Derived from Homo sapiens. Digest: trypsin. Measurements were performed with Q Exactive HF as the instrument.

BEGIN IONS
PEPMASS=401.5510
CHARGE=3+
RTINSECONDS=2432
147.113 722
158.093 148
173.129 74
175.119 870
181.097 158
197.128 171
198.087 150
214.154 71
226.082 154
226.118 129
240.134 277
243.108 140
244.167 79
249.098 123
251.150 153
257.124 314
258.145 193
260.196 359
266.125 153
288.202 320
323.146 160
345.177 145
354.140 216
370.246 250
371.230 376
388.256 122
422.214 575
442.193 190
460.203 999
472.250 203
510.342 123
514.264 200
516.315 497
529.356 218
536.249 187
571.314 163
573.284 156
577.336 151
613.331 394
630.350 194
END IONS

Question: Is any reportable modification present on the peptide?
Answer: No, none to report.

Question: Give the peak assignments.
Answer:
b4+: 460.203
y1+: 147.113
y5+: 516.315
y6-NH3+: 613.331
y3-NH3+: 371.230
y2+: 260.196
GAQ internal: 257.124
b2-H2O+: 240.134
y3-H2O+: 370.246
y6+: 630.350
b2+: 258.145
b4-H2O+: 442.193
b5+: 573.284
b3+: 345.177
NGA internal: 243.108
y3+: 388.256

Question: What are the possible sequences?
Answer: KESDLNGAQIK
Conf.: 0.99
Alternatives: -

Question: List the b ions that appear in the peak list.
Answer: b2, b3, b4 and b5.

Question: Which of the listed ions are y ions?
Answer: y1, y2, y3, y5 and y6.

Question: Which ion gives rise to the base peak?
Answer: The peak at m/z 460.203 is the ion b4+, which here means the first 4 residues (KESD), charge 1+.